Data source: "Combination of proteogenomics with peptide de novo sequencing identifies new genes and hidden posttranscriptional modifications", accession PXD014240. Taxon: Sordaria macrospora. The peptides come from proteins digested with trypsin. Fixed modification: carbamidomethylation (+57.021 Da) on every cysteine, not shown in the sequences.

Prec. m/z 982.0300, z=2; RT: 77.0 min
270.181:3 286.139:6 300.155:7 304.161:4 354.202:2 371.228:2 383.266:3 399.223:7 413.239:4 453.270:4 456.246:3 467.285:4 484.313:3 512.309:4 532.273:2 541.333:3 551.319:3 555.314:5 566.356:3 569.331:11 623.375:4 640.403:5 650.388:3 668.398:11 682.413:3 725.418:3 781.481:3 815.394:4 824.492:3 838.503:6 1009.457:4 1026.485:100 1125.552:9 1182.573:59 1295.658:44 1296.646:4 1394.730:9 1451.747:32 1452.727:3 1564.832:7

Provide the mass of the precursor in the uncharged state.
Multiplying (m/z − 1.00728) by 2 gives a neutral mass of 1962.045 Da.

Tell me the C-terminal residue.
R, arginine.

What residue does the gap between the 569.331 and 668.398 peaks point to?
The residue mass of valine (V) is 99.068, which matches the gap of 99.067.

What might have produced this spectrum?
VGELLGVIGVPNGPEVEER
Certainty: confident
Close rivals: n/a

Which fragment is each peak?
304.16 y2
532.27 y4
815.39 y7
1026.49 y9
1125.55 y10
1182.57 y11
1295.66 y12
1394.73 y13
1451.75 y14
1564.83 y15
286.14 b3
399.22 b4
512.31 b5
569.33 b6
668.40 b7
781.48 b8
838.50 b9
1009.46 y9-NH3
551.32 b6-H2O
650.39 b7-H2O
371.23 a4
484.31 a5
541.33 a6
640.40 a7
270.18 int(LGV)
300.16 int(GEL)
383.27 int(LLGV)
413.24 int(GELL)

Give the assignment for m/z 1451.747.
At m/z 1451.747 the ion is y14, which denotes the last 14 residues (GVIGVPNGPEVEER), charge 1+.

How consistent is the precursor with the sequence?
The theoretical m/z is 982.0284, which gives an error of +1.7 ppm.